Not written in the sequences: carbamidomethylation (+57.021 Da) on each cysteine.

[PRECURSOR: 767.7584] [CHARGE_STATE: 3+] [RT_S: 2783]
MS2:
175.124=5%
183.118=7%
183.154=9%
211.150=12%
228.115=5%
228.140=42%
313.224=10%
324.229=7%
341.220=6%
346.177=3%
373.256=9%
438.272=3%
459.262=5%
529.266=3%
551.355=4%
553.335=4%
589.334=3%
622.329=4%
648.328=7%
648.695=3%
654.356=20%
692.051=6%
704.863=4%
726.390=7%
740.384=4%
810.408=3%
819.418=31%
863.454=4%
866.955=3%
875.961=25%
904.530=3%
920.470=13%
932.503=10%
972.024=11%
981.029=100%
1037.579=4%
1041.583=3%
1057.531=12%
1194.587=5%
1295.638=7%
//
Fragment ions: 373.256 y3 +VVR, 589.334 y5 +TD, 726.390 y6 +H, 863.454 y7 +H, 920.470 y8 +G, 1057.531 y9 +H, 529.266 y9(2+), 1194.587 y10 +H, 1295.638 y11 +T, 648.328 y11(2+), 704.863 y12(2+) +I, 740.384 y13(2+) +A, 819.418 y15(2+) +TG, 875.961 y16(2+) +L, 932.503 y17(2+) +L, 981.029 y18(2+) +P, 1037.579 y19(2+) +L, 692.051 y19(3+), 341.220 b4, 438.272 b5 +P, 551.355 b6 +L, 810.408 y15-H2O(2+), 866.955 y16-H2O(2+), 972.024 y18-H2O(2+), 313.224 a4, 324.229 int LPL, 553.335 int PLLTGA
Match: AGVLPLLTGAITHHGHHTDVVR, probability 99%
Modified residues: none
Chemical formula: C102H165N33O28
Theoretical neutral mass: 2300.2502 Da
Cleavages seen: 15 of 21
Protein match: Armadillo repeat-containing protein 6 (ARMC6, Q6NXE6)
Precursor neutral mass: 2300.253 Da
Residues the ladder does not order: A1-V3, T8-G9, T18-D19, V20-R22

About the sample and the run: Sample organism: Homo sapiens. The protease used was trypsin. Note that fragmentation was by HCD.